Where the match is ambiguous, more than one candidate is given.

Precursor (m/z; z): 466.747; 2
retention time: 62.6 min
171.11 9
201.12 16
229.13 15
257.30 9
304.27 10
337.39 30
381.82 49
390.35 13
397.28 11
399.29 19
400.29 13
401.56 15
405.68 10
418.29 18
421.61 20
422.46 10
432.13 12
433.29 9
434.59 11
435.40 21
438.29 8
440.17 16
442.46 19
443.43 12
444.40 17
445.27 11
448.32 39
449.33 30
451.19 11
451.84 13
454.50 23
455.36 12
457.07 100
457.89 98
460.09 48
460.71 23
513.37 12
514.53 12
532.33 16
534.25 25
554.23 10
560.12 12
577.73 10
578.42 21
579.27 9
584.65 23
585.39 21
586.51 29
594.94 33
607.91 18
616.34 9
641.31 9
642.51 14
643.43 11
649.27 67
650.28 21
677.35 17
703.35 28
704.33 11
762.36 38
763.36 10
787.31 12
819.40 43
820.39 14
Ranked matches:
1. LGIDC(cam)LNK [0.95]
PTMs: carbamidomethylation on C5 | Theoretical neutral mass: 931.4797 Da | Precursor neutral mass: 931.479 Da
Identified fragments:
mz,ion
534.25,y4
649.27,y5
762.36,y6
381.82,y6²⁺
819.40,y7
171.11,b2
399.29,b4
650.28,y5+i
763.36,y6+i
820.39,y7+i

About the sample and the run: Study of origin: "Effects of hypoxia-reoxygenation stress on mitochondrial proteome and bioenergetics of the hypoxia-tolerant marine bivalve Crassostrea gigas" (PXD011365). The sample comes from Magallana gigas. Sample details: material: gill mitochondria; extract: phosphoprotein-enriched mitochondrial proteins. Peptides were produced with trypsin as the protease. These are CID spectra. Fragment m/z values are accurate only to about 0.5.